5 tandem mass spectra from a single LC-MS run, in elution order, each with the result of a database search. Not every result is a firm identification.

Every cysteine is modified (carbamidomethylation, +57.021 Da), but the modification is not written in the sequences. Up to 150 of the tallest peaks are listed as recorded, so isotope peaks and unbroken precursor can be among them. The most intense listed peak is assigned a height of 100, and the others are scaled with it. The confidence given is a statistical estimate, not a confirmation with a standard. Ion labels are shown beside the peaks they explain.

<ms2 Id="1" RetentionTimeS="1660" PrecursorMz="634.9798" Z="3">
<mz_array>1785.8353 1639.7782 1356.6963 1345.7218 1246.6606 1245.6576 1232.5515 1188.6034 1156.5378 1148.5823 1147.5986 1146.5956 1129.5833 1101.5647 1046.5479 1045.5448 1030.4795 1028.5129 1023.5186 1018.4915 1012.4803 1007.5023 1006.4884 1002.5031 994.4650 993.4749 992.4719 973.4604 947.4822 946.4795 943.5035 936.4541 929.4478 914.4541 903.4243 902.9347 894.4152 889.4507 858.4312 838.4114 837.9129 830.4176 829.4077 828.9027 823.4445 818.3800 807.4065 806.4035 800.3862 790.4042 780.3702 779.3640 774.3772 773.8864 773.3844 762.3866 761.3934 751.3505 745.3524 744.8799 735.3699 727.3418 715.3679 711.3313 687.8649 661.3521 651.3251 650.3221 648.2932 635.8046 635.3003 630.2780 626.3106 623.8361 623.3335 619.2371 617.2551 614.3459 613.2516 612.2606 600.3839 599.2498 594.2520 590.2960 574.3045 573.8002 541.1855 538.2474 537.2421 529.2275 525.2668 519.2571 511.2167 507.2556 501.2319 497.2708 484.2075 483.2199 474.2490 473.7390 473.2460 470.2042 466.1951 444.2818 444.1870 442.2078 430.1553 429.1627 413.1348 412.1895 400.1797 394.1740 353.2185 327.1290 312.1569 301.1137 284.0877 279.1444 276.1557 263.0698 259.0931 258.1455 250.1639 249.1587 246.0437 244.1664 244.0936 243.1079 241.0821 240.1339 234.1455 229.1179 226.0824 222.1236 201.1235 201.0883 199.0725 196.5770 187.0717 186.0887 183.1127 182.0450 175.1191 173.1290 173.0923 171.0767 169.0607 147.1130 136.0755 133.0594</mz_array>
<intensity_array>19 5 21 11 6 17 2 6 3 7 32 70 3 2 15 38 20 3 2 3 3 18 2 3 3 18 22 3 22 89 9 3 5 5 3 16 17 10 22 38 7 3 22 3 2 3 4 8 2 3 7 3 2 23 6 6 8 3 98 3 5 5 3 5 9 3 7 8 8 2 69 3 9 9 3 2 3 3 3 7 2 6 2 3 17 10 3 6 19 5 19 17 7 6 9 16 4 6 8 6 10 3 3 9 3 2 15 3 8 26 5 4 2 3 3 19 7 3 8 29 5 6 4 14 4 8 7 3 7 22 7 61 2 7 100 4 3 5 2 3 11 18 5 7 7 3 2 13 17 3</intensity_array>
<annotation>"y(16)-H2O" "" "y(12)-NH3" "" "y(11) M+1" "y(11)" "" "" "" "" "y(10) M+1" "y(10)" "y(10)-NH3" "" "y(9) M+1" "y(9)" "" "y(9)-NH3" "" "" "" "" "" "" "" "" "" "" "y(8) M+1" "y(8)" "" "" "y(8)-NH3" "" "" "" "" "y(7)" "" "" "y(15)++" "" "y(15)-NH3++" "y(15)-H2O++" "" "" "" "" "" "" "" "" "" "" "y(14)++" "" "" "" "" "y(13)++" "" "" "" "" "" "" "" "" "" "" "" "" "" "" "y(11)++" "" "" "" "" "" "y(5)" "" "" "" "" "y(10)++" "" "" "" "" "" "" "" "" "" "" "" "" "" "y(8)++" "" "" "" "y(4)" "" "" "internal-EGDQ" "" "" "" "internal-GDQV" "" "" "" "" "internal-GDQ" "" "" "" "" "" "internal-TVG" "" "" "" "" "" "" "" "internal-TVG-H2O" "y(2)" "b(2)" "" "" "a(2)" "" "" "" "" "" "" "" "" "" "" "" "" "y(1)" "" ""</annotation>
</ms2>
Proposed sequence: VEEGDQVTVGQ[Deamidated]CRPLSK
Confidence in the match: strong, 90%

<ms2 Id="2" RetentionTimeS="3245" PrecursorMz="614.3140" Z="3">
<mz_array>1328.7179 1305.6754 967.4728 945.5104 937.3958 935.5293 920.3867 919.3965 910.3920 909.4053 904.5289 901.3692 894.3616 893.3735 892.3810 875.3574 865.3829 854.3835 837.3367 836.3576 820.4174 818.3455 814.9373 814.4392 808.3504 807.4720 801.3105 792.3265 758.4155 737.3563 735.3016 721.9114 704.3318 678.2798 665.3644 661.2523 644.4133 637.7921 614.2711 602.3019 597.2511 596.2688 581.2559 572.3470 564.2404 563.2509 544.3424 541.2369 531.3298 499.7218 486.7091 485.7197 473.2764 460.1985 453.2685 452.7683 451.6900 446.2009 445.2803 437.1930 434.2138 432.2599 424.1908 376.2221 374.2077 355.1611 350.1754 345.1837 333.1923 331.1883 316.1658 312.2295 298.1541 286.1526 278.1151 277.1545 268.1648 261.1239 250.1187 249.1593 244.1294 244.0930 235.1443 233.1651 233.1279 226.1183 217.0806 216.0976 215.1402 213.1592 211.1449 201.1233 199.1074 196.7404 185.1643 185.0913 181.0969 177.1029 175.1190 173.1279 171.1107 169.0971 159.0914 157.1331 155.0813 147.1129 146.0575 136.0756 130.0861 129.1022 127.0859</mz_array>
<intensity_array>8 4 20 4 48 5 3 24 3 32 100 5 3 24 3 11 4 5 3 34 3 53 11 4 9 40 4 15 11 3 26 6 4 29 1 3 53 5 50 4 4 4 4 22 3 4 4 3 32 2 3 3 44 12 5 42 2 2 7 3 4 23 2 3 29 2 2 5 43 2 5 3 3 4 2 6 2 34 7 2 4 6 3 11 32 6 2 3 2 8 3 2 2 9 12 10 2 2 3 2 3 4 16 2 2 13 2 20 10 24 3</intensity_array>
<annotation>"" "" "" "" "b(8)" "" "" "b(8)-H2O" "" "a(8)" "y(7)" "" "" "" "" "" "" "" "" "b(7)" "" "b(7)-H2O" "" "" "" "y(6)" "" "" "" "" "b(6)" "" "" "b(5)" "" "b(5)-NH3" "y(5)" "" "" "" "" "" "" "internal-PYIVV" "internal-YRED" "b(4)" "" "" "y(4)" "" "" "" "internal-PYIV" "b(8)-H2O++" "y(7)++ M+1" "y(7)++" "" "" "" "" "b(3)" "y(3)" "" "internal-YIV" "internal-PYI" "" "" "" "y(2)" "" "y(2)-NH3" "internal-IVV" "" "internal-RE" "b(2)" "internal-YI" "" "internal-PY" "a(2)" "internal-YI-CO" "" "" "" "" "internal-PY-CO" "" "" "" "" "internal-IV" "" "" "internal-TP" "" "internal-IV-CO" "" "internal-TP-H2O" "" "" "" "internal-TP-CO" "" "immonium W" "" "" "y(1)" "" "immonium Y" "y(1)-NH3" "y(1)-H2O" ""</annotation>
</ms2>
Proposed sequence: NYREDGTTPYIVVWK
Confidence in the match: very strong, 99%

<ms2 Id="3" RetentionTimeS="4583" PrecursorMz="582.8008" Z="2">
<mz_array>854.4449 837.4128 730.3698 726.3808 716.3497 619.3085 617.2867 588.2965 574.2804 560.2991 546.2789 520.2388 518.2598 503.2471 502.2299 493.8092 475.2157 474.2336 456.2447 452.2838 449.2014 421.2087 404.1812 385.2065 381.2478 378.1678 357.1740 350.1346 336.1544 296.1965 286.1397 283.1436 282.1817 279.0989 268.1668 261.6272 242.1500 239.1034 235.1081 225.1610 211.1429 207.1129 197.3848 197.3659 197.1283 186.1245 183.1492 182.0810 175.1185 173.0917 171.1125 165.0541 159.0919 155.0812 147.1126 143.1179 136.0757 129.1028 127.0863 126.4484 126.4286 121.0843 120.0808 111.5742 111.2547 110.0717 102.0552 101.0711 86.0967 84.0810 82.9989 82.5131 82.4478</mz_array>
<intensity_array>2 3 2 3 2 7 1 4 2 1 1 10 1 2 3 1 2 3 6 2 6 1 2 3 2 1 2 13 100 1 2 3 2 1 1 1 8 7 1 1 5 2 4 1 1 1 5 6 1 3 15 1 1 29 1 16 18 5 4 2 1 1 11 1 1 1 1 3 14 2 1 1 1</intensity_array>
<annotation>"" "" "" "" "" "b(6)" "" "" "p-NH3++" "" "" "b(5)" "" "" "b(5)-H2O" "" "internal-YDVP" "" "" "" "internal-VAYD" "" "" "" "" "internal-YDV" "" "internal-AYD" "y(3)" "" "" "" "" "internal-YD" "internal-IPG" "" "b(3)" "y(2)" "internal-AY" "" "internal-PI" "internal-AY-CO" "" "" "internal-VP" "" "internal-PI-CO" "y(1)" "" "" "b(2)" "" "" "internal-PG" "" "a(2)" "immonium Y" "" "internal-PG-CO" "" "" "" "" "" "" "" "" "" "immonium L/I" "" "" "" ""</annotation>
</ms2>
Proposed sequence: AVAYDVPIPGY
Confidence in the match: very strong, 99%

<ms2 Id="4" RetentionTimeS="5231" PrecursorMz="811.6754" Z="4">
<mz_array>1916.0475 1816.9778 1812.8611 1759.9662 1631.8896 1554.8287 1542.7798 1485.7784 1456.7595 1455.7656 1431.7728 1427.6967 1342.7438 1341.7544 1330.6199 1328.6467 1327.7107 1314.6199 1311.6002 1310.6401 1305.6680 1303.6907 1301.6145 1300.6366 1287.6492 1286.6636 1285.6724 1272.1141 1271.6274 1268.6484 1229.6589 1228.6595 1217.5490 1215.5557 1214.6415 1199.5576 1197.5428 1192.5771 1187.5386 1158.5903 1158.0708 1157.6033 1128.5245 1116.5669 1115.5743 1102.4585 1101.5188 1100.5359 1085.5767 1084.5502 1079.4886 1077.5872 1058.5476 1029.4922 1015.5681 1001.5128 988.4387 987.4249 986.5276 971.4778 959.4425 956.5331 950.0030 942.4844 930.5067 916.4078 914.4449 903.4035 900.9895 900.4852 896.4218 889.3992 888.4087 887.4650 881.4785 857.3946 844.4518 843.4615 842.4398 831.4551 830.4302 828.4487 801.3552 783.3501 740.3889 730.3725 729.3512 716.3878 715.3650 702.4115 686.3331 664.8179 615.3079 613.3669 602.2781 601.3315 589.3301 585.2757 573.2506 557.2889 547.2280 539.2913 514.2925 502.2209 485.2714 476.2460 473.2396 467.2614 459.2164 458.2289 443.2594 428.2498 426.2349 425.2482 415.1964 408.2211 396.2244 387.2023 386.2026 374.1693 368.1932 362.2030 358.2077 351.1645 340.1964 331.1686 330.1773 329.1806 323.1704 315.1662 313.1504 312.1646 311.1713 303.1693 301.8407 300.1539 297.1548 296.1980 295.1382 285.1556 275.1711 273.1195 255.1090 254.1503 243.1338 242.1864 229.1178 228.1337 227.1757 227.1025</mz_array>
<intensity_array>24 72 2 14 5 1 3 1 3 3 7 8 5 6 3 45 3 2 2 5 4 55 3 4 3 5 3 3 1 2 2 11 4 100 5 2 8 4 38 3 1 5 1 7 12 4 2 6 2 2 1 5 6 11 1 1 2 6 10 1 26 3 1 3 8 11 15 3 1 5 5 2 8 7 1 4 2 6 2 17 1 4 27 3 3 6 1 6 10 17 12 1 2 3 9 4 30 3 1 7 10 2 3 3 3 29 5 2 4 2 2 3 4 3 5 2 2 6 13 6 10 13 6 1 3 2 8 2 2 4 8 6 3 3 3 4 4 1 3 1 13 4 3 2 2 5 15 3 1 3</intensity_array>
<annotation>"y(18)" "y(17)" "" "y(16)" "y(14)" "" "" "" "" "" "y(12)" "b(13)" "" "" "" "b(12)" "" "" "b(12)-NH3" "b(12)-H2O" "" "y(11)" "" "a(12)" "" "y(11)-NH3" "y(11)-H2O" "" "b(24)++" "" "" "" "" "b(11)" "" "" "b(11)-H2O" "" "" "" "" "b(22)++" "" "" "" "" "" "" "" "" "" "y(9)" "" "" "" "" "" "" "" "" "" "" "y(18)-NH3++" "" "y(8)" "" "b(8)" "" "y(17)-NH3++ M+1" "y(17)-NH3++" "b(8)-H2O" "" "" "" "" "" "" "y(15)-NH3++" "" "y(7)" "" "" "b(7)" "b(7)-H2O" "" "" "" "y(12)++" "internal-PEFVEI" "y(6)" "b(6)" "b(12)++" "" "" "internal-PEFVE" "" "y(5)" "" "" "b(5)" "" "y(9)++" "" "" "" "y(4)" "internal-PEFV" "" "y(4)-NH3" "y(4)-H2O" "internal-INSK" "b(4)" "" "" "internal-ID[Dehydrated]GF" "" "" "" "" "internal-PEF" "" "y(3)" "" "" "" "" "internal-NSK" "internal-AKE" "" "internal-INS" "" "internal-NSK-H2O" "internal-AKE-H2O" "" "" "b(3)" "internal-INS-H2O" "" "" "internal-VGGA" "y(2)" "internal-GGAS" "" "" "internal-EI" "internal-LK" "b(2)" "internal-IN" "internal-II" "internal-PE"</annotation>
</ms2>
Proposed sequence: DLAKEEDID[Dehydrated]GFLVGGASLKPEFVEIINSKQ
Confidence in the match: strong, 85%

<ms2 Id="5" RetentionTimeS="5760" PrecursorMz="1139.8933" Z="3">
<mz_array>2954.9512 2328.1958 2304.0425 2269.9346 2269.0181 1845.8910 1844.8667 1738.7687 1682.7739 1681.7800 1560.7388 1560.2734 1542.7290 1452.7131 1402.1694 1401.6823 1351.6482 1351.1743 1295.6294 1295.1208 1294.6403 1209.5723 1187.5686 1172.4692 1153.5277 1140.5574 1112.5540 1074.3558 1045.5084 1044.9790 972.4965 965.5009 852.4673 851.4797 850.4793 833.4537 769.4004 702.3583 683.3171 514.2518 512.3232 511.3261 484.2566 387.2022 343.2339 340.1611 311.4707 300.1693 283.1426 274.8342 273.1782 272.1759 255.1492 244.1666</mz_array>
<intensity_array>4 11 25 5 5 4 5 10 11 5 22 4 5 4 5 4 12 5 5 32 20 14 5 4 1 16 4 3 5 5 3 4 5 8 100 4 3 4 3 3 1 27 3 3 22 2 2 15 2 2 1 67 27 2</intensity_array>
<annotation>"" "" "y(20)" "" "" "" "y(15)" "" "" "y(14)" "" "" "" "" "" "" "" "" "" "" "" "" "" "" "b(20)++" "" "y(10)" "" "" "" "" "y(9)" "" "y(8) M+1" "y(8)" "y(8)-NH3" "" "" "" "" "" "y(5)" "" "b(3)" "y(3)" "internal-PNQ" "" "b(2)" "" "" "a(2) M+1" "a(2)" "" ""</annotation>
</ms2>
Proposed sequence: WISETTLGLITDGSVYHW[Dioxidation]DVFDPNQPAPVK
Confidence in the match: very weak, 35%

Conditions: The sample was sourced from Sordaria macrospora. Sample details: strain: R19027 (wild type); genotype: wild type; genome: PRJNA391581; material: mycelium; time: 7 days; medium: BMM liquid medium; method: trypsin digestion, pH 8. The digesting enzyme was trypsin.